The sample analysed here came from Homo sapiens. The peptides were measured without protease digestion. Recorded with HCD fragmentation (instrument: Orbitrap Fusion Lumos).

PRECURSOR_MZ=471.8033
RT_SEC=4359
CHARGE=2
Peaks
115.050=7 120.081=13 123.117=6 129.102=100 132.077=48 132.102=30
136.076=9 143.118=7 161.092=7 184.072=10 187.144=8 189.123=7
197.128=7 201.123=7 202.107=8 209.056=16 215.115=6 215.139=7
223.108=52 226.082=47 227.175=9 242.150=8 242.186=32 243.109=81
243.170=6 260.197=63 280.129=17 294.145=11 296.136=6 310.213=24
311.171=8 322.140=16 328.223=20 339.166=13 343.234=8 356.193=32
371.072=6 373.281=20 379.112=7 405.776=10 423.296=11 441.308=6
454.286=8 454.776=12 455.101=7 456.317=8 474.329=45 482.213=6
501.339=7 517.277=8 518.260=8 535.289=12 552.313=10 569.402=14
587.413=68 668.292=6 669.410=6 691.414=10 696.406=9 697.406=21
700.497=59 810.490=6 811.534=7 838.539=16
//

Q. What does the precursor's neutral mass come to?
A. Multiplying (m/z − 1.00728) by 2 gives a neutral mass of 941.592 Da.

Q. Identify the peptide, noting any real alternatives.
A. NQLLTLKI
Probability correct: 0.99

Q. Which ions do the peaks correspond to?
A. y1 = 132.10, internal LT-CO = 187.14, internal LT-H2O = 197.13, a2 = 215.12, internal LT = 215.14, b2-NH3 = 226.08, internal LL = 227.18, internal QL = 242.15, y2-H2O = 242.19, b2 = 243.11, y2-NH3 = 243.17, y2 = 260.20, internal LLT-H2O = 310.21, internal LLT = 328.22, b3-NH3 = 339.17, internal TLK = 343.23, b3 = 356.19, y3 = 373.28, y7-H2O²⁺ = 405.78, internal LLTL = 441.31, y4-H2O = 456.32, y4 = 474.33, b5-H2O = 552.31, y5-H2O = 569.40, y5 = 587.41, y6 = 700.50, y7-NH3 = 811.53

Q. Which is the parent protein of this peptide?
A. Tubulin-specific chaperone E (TBCE, Q15813), residues 443 to 450.

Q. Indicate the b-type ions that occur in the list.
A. b2 and b3.

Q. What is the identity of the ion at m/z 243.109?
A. The identity of the m/z 243.109 peak is b2: the first 2 residues (NQ), charge 1+.